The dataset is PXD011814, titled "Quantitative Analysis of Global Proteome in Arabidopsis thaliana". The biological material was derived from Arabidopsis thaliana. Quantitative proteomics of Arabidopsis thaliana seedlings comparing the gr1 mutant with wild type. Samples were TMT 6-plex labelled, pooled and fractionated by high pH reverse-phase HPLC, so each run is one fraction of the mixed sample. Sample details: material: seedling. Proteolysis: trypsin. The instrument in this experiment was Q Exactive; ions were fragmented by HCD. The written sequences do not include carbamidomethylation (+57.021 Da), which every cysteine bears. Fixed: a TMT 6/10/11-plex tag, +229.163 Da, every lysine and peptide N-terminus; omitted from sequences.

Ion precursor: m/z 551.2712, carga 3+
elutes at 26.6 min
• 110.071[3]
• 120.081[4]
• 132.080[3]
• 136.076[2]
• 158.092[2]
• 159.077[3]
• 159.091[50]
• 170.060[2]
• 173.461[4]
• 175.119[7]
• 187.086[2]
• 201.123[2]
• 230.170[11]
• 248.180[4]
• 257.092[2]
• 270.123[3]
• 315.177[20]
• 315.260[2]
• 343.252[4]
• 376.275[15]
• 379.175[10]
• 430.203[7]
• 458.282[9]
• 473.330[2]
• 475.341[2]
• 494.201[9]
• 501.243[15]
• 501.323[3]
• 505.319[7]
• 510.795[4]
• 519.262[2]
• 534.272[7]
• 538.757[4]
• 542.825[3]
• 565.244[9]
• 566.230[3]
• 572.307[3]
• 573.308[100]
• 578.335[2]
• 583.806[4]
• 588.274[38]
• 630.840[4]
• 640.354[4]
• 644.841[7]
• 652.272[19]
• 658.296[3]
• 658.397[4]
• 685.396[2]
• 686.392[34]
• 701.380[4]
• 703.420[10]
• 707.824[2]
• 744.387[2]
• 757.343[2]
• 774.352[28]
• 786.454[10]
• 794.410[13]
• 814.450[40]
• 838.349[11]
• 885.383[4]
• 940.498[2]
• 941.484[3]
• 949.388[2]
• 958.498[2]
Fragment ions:
- 175.119: y1+ +R
- 379.175: y3+ +GM[Oxidation]
- 494.201: y4+ +D
- 565.244: y5+ +A
- 652.272: y6+ +S
- 838.349: y7+ +W
- 343.252: b1+ +I
- 458.282: b2+ +D
- 573.308: b3+ +D
- 686.392: b4+ +L
- 814.450: b5+ +Q
- 158.092: y1-NH3+
- 315.177: y3-CH4SO+
- 430.203: y4-CH4SO+
- 501.243: y5-CH4SO+
- 588.274: y6-CH4SO+
- 774.352: y7-CH4SO+
- 949.388: y8-NH3+
- 315.260: a1+
- 658.397: a4+
- 786.454: a5+
- 159.077: internal-SA
- 159.091: imm. W
- 230.170: whole tag
Call: IDDLQWSADGM[Oxidation]R
Certainty: confident
Modifications: oxidation on M11
Monoisotopic mass: 1650.7875 Da
Precursor error: +2.6 ppm
Backbone bonds with an ion: 10 of 11
Precursor neutral mass: 1650.792 Da